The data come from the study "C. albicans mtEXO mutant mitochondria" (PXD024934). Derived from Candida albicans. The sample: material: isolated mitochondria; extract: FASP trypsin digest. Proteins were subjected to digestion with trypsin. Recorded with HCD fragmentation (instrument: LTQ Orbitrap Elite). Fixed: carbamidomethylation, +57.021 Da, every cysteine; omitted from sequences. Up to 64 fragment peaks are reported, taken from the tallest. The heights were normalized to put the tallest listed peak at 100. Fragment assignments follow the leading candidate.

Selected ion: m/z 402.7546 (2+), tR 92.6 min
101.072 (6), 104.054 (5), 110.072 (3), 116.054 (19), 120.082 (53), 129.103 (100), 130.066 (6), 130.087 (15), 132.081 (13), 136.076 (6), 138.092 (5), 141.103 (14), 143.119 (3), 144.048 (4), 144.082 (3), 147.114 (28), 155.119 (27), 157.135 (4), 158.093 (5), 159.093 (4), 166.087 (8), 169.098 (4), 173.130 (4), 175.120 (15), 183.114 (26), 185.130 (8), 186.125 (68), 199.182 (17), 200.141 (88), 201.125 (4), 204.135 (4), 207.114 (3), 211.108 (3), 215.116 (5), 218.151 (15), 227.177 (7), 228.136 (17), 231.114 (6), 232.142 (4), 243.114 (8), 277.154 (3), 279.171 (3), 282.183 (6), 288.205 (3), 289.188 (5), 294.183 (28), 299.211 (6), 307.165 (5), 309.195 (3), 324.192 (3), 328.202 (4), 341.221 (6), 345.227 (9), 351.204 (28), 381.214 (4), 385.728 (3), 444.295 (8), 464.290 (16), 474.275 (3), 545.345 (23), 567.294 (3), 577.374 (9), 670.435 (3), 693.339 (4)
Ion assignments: 120.082 immonium F; 166.087 y1; 200.141 a2; 211.108 b2-NH3; 228.136 b2; 277.154 y2-NH3; 289.188 y5 2+; 294.183 y2; 299.211 internal-IGK; 324.192 b3-NH3; 341.221 b3; 351.204 y3; 464.290 y4; 577.374 y5
Likeliest peptide: NLLIGKF (firm, 98%)
Formula: C39H65N9O9; Theoretical neutral mass: 803.4905 Da; Mass error: +5.1 ppm; Matched intensity: 33%; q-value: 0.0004; Species: Candida albicans; Measured neutral mass: 803.495 Da